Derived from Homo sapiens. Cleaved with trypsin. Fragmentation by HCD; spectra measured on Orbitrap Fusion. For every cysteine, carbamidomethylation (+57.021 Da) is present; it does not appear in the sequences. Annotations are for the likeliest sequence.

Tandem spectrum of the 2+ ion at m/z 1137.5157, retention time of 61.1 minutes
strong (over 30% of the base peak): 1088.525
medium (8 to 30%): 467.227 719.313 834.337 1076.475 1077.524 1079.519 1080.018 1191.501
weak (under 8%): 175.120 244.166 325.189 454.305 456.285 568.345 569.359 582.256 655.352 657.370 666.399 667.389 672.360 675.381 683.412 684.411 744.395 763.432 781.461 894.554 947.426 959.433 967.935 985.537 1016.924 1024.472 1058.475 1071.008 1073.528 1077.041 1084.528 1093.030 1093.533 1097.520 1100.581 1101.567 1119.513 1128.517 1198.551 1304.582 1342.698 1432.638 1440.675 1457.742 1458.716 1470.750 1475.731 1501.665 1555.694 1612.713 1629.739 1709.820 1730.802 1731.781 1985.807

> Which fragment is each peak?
{"y1": 175.120, "y3": 467.227, "y4": 582.256, "b6-H2O": 657.370, "b6": 675.381, "y5": 719.313, "b7-H3PO4": 744.395, "y6": 834.337, "y7": 947.426, "y16-H3PO4++": 967.935, "b9-H3PO4": 985.537, "y16++": 1016.924, "y17-H3PO4++": 1024.472, "y8-H2O": 1058.475, "y8": 1076.475, "p-H3PO4++": 1088.525, "b10-H3PO4": 1100.581, "p-H2O++": 1128.517, "y9": 1191.501, "b10": 1198.551, "y10": 1304.582, "b12-H3PO4": 1342.698, "y11": 1432.638, "b12": 1440.675, "b13-H3PO4": 1457.742, "y12-H3PO4": 1501.665, "b13": 1555.694, "y13-H3PO4": 1629.739, "b15-H3PO4": 1709.820}

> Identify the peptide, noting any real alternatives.
#1 KLGFTQS[Phospho]QIDEIDHDYER, 99%

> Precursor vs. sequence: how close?
By calculation the m/z is 1137.5074, which means an error of +7.3 ppm.

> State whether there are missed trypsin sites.
1 left uncut: after K1.